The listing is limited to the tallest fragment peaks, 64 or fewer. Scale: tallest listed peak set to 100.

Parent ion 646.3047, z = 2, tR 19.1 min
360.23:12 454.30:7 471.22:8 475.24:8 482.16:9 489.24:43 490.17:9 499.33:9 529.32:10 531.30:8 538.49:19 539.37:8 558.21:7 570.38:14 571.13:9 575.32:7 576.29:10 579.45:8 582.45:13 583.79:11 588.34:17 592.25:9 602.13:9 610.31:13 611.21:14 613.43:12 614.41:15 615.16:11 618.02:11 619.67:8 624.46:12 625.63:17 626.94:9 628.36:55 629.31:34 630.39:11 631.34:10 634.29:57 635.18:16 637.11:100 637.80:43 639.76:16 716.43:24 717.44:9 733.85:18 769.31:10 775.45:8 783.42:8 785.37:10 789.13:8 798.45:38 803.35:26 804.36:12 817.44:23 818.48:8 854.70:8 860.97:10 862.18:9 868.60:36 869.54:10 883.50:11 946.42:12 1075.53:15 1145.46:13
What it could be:
#1 SEEETAGVENVK (confidence 0.99)
Modifications: none | Molecular formula: C52H86N14O24 | Monoisotopic mass: 1290.5939 Da | Precursor error: +0.7 ppm | Explained intensity: 44% | Backbone bonds with an ion: 8 of 11 | Measured neutral mass: 1290.595 Da
Fragment annotation: 637.11 precursor-H2O++; 628.36 y6-NH3; 489.24 y4; 803.35 b8; 716.43 y7; 817.44 y8; 538.49 y10++; 588.34 y5; 1075.53 y10; 570.38 y5-H2O; 1145.46 b11; 360.23 y3; 804.36 b8 iso1; 946.42 y9; 576.29 b5; 785.37 b8-H2O; 490.17 y4 iso1; 717.44 y7 iso1; 475.24 b4; 775.45 a8; 818.48 y8 iso1; 471.22 y4-H2O; 558.21 b5-H2O

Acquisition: Conditions of this sample: run type: standard; material: synthetic tryptic peptide pool. Fragmentation was carried out by CID, with Orbitrap Fusion ETD as the instrument. MS2 resolution: low (0.5 m/z tolerance). Source: synthetic peptides.